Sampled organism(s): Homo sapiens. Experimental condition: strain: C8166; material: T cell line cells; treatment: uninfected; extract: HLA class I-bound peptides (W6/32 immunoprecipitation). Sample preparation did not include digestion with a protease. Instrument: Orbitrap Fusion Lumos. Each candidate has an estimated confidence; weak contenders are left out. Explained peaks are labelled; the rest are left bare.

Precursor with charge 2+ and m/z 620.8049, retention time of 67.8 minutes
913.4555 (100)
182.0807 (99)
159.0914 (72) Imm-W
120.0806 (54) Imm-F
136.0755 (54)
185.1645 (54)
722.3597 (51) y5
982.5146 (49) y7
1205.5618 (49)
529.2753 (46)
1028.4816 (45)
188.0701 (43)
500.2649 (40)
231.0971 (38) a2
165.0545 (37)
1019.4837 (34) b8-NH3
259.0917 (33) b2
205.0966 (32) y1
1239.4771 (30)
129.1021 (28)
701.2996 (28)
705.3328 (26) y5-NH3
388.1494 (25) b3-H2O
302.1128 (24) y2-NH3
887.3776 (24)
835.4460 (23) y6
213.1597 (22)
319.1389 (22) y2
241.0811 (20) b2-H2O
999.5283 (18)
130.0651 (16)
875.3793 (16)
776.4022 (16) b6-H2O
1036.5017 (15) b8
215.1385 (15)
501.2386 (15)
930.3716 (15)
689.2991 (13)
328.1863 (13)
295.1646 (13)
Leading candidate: EEFLKFQNW, probability 99%
PTMs: none
Chemical formula: C60H81N13O16
Calculated mass: 1239.5924 Da
Share of listed intensity explained: 39%
Backbone bonds with an ion: 5 of 8
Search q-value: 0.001
Residues the ladder does not order: K5-Q7
Likely interfering peptide: LVDPWTPHLY, charge 2, m/z 620.82; its peaks: 182.08 is y1 | 213.16 is b2 | 295.16 is y2 | 328.19 is b3 | 529.28 is y4 | 913.46 is y7 | 1028.48 is y8